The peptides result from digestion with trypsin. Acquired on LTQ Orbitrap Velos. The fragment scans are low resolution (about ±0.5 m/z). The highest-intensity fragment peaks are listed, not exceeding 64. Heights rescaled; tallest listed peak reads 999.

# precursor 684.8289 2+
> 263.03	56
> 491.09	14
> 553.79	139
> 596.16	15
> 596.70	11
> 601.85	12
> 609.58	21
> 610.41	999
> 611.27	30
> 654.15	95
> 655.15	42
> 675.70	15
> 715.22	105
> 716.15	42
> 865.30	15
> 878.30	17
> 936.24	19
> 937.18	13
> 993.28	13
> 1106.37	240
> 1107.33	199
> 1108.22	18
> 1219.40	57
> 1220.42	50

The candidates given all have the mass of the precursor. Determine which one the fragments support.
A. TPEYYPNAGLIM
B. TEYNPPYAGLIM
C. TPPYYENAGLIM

Option: A; peptide: TPEYYPNAGLIM.

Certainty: 99%
Marked peaks:
ion	m/z
b10	1106.37
b10 isotope	1107.33
y7	715.22
b5	654.15
b11	1219.40
y2	263.03
b11 isotope	1220.42
b5 isotope	655.15
y7 isotope	716.15
b8	936.24
b7	865.30
b4	491.09
b9	993.28
b8 isotope	937.18